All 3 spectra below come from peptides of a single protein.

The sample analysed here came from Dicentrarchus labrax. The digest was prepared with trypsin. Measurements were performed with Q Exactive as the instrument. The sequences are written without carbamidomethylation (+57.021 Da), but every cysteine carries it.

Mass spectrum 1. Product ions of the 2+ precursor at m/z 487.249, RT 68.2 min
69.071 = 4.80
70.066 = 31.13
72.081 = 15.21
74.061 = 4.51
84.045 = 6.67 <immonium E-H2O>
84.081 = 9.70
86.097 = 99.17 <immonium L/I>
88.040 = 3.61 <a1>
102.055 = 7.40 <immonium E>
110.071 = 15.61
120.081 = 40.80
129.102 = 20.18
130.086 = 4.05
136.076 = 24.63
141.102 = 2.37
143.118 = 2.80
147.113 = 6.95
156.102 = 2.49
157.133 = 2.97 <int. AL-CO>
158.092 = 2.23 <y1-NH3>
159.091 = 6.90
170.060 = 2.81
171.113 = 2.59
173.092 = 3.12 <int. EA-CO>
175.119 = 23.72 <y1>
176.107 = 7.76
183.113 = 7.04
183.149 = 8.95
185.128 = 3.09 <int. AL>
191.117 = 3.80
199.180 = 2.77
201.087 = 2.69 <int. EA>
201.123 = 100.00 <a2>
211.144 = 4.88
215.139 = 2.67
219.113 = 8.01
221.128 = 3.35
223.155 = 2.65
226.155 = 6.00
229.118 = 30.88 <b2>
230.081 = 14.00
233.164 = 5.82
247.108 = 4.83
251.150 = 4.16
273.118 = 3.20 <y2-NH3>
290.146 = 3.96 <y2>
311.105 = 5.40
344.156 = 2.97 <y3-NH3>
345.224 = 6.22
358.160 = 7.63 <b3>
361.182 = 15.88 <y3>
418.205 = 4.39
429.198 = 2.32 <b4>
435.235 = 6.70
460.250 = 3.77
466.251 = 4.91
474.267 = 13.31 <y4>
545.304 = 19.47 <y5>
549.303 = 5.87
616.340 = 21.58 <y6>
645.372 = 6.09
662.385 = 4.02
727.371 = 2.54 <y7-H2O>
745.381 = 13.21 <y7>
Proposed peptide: DLEAALADR
Confidence: 0.99

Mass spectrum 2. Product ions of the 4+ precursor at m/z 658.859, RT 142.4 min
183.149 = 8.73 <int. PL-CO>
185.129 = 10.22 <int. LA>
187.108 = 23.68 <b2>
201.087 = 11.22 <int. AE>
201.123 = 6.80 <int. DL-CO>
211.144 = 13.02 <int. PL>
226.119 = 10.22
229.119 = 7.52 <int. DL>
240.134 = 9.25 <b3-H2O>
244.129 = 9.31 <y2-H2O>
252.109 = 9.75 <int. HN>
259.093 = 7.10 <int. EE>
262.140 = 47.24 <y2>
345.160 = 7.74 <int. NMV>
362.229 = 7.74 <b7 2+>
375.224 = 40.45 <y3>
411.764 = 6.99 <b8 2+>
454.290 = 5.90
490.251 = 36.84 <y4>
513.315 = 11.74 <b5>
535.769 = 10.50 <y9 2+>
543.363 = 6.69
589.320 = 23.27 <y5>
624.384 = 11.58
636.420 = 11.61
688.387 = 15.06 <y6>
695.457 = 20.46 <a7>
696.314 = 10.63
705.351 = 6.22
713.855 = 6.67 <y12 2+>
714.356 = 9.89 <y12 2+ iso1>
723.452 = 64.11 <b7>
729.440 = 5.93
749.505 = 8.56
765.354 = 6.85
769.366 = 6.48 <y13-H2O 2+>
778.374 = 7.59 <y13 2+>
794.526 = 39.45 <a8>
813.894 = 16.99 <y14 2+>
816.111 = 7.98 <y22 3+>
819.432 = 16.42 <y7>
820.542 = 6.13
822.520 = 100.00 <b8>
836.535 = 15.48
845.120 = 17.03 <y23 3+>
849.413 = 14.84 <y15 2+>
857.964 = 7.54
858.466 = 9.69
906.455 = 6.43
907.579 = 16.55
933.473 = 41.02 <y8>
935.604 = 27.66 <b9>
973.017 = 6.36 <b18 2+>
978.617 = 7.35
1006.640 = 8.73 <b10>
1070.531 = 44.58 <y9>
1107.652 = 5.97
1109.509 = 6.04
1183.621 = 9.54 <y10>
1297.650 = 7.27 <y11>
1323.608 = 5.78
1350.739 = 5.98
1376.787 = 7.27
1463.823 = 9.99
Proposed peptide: VSAVRPLVLAAEENLHNMVVDLDK
Confidence: 0.99

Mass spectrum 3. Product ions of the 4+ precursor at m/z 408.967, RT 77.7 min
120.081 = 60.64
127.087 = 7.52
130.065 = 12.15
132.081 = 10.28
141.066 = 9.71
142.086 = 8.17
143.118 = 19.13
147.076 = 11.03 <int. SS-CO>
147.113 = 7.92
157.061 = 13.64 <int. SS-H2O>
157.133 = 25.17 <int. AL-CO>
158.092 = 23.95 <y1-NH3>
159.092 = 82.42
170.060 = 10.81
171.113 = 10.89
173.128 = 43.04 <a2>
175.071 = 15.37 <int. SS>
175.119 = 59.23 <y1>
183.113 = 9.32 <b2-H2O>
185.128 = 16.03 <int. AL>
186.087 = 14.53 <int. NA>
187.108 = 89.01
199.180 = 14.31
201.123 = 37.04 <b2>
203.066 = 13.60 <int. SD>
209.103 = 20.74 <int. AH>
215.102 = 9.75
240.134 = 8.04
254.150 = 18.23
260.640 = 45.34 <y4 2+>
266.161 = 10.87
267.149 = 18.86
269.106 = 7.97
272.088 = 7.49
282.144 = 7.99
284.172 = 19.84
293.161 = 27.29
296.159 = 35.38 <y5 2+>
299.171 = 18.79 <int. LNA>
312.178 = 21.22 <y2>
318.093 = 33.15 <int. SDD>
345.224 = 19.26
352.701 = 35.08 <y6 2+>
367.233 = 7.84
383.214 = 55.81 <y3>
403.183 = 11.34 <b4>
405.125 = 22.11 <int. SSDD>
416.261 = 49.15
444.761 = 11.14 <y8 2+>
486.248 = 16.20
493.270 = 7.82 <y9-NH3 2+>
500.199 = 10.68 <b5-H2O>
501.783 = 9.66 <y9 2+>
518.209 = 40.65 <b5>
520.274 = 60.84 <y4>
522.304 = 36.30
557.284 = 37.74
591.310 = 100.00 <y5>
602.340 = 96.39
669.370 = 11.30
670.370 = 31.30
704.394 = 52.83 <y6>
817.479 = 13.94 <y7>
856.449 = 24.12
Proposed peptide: LSSDDLNALIAHAHR
Confidence: 0.99

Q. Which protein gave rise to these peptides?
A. MICOS complex subunit MIC60 (immt, A0A8C4DWH4).

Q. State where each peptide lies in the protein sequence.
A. DLEAALADR (293-301), VSAVRPLVLAAEENLHNMVVDLDK (334-357), LSSDDLNALIAHAHR (408-422).

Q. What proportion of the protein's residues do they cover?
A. 6% (48 of 768 residues).